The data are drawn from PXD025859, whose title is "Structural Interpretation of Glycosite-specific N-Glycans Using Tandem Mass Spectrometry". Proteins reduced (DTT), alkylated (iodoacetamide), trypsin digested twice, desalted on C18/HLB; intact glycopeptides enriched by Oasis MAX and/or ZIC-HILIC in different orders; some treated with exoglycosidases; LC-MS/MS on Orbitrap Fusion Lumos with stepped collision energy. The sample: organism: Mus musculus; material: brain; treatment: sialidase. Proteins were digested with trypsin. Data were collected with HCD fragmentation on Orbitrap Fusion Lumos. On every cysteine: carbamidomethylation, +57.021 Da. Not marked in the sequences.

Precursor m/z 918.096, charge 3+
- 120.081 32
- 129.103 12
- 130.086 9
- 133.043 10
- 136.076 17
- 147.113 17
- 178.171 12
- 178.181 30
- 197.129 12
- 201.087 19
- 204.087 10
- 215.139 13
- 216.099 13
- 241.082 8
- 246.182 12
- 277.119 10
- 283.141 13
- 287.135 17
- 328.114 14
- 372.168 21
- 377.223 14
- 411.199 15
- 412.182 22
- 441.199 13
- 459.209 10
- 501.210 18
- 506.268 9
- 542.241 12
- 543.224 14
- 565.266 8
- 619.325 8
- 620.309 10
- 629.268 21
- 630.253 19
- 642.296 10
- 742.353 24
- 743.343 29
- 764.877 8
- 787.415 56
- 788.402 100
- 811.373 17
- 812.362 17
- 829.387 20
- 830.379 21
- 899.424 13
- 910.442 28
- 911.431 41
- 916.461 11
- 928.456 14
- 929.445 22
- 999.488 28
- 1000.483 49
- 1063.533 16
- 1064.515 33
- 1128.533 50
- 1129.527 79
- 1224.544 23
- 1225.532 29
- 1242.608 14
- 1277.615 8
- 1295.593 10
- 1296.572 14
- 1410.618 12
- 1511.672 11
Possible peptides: {"AYHEQLSVAEITN(deam)ACFEPANQ(deam)MVK": "70%", "AYHEQ(deam)LSVAEITNACFEPANQ(deam)MVK": "15%", "anything else": "15%"}
These differ only in where the modification sits.
Assignments for the leading candidate:
- 120.081 32 imm. F
- 129.103 12 y1-H2O+
- 130.086 9 y1-NH3+
- 133.043 10 imm. C(cam)
- 136.076 17 imm. Y
- 147.113 17 y1+
- 178.171 12 unassigned
- 178.181 30 unassigned
- 197.129 12 IT-H2O internal
- 201.087 19 AE internal
- 204.087 10 unassigned
- 215.139 13 IT internal
- 216.099 13 unassigned
- 241.082 8 unassigned
- 246.182 12 y2+
- 277.119 10 FE internal
- 283.141 13 PAN internal
- 287.135 17 unassigned
- 328.114 14 unassigned
- 372.168 21 b3+
- 377.223 14 y3+
- 411.199 15 unassigned
- 412.182 22 EPAN internal
- 441.199 13 unassigned
- 459.209 10 EITN(deam) internal
- 501.210 18 b4+
- 506.268 9 y4+
- 542.241 12 unassigned
- 543.224 14 PANQ(deam)M internal
- 565.266 8 unassigned
- 619.325 8 unassigned
- 620.309 10 y5+
- 629.268 21 b5+
- 630.253 19 unassigned
- 642.296 10 PANQ(deam)MV internal
- 742.353 24 b6+
- 743.343 29 unassigned
- 764.877 8 b14++
- 787.415 56 unassigned
- 788.402 100 y7+
- 811.373 17 b7-H2O+
- 812.362 17 b7-NH3+
- 829.387 20 b7+
- 830.379 21 unassigned
- 899.424 13 y8-H2O+
- 910.442 28 b8-H2O+
- 911.431 41 b8-NH3+
- 916.461 11 unassigned
- 928.456 14 b8+
- 929.445 22 unassigned
- 999.488 28 b9+
- 1000.483 49 unassigned
- 1063.533 16 unassigned
- 1064.515 33 y9+
- 1128.533 50 b10+
- 1129.527 79 unassigned
- 1224.544 23 y10+
- 1225.532 29 unassigned
- 1242.608 14 unassigned
- 1277.615 8 unassigned
- 1295.593 10 y11+
- 1296.572 14 unassigned
- 1410.618 12 y12+
- 1511.672 11 y13+